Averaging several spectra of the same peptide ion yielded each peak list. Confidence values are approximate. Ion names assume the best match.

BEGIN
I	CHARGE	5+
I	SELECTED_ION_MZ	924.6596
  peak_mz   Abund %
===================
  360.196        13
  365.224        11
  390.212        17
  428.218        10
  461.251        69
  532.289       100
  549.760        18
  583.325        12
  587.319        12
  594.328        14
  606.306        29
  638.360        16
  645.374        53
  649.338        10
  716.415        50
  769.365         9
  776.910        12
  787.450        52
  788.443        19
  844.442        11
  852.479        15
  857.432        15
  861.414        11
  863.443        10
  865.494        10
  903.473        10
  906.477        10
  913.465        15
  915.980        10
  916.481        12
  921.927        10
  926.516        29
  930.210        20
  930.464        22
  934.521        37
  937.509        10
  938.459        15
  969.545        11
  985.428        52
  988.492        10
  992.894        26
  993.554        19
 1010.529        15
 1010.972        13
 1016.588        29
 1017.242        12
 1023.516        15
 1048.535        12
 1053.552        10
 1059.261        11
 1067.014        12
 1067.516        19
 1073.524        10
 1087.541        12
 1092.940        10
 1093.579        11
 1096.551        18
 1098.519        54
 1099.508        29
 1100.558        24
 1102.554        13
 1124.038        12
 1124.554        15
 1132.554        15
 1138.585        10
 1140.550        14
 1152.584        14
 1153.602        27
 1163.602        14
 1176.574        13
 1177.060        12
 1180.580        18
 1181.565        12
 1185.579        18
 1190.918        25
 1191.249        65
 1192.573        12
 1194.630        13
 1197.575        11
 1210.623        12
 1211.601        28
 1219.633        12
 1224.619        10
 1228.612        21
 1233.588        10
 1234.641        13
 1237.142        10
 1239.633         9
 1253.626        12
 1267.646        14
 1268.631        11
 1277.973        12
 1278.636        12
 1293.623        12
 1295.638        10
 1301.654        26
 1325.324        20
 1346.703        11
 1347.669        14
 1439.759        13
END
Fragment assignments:
| m/z | ion |
|---|---|
| 390.212 | y3 |
| 461.251 | y4 |
| 532.289 | y5 |
| 645.374 | y6 |
| 716.415 | y7 |
| 787.450 | y8 |
| 934.521 | y9 |
| 844.442 | y16^2 |
| 769.365 | b7 |
| 985.428 | b9 |
| 1098.519 | b10 |
| 549.760 | b10^2 |
| 1211.601 | b11 |
| 606.306 | b11^2 |
| 776.910 | b14^2 |
| 788.443 | y8 iso1 |
| 1099.508 | b10 iso1 |
Proposed peptides:
* HINTTSDSEILLN[+0.9840]IFASELDNFRHYPLEADN[+0.9840]IFAAIAATNR (low)
* HINTTSDSEILLN[+0.9840]IFASELDN[+0.9840]FRHYPLEADNIFAAIAATNR (very low)
* HINTTSDSEILLNIFASELDN[+0.9840]FRHYPLEADN[+0.9840]IFAAIAATNR (very low)
These differ only in where the modification sits.
Protein: Amidophosphoribosyltransferase (purF, P0AG16); Taxon: Escherichia coli

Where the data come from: Material from Escherichia coli was analysed. Fragmented by HCD.